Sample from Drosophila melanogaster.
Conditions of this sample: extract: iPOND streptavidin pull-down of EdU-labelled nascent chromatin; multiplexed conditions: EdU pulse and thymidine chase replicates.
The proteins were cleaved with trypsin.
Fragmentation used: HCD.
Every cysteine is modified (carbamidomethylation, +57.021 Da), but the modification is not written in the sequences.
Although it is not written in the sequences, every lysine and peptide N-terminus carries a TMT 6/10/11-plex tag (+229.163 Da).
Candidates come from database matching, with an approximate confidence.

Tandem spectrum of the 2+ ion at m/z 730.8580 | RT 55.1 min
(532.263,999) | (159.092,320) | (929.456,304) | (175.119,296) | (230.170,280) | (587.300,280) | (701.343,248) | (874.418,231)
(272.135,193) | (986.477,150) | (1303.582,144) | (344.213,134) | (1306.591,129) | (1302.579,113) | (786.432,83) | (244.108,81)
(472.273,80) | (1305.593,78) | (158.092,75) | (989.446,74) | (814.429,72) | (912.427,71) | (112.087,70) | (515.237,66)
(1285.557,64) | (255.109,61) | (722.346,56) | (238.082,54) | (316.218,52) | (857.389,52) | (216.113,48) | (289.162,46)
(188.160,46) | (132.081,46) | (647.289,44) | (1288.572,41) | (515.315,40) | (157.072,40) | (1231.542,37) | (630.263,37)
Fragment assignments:
- y1 +R, 175.12
- y2 +N, 289.16
- y4 +GW, 532.26
- y5 +D, 647.29
- y7 +NL, 874.42
- y8 +D, 989.45
- b1 +N, 344.21
- b2 +Q, 472.27
- b3 +D, 587.30
- b4 +N, 701.34
- b5 +L, 814.43
- b6 +D, 929.46
- b7 +G, 986.48
- y1-NH3, 158.09
- y2-NH3, 272.14
- y4-NH3, 515.24
- y5-NH3, 630.26
- y7-NH3, 857.39
- b6-NH3, 912.43
- a1, 316.22
- a5, 786.43
- precursor-NH3 2+, 722.35
- int. GW-CO, 216.11
- int. GW, 244.11
- immonium R-NH3, 112.09
- immonium W, 159.09
- cleaved tag, 230.17
Leading candidate: NQDNLDGWNR
Certainty: 99%
Not ruled out: nothing close
Modified residues: only the fixed ones | Formula: C58[13C]4H94N19[15N]O21 | Precursor mass error: +0.5 ppm | Explained intensity: 83% | Bond coverage: 9 of 9 | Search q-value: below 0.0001 | Precursor neutral mass: 1459.701 Da